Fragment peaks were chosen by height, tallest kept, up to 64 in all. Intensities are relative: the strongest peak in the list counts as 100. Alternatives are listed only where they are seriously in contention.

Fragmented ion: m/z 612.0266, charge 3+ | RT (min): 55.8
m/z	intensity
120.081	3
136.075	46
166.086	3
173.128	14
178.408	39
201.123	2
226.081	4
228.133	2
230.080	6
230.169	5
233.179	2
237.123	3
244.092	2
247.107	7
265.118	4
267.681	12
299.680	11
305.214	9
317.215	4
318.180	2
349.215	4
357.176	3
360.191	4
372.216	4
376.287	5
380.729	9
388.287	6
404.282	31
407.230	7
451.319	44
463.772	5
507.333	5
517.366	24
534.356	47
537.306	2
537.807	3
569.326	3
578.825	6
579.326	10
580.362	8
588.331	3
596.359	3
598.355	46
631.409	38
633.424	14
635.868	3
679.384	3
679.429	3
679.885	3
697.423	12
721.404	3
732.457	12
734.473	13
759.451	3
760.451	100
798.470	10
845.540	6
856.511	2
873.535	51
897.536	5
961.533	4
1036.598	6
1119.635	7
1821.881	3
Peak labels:
136.08  imm Y
173.13  int(TV-CO)
201.12  int(TV)
226.08  int(NE-H2O)
228.13  int(LN)
237.12  int(YT-CO)
244.09  int(NE)
247.11  int(YT-H2O)
265.12  int(YT)
267.68  y(2)-CH4SO²⁺
299.68  y(2)²⁺
305.21  intact tag
317.22  y(3)-CH4SO²⁺
349.22  y(3)²⁺
357.18  int(LNE)
376.29  a(1)
404.28  b(1)
451.32  y(1)
517.37  b(2)
534.36  y(2)-CH4SO
537.81  y(6)²⁺
598.36  y(2)
631.41  b(3)
633.42  y(3)-CH4SO
697.42  y(3)
732.46  a(4)
734.47  y(4)-CH4SO
760.45  b(4)
798.47  y(4)
845.54  a(5)
856.51  b(5)-NH3
873.54  b(5)
897.54  y(5)-CH4SO
961.53  y(5)
1036.60  b(6)
1119.64  b(7)-H2O
Proposed peptides:
* [TMTpro]-VLNELYTVM[Oxidation]K[TMTpro] [99%]
Calculated mass: 1833.0567 Da | Precursor error: +0.7 ppm | Cleavages seen: 9 of 9 | Precursor neutral mass: 1833.058 Da | Order not fixed by the main ion series: none

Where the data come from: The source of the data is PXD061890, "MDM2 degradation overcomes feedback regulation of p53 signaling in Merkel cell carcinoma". Sample species: Homo sapiens. The proteins were cleaved with trypsin. The peptide ions were fragmented by HCD; the mass spectrometer was Orbitrap Fusion Lumos.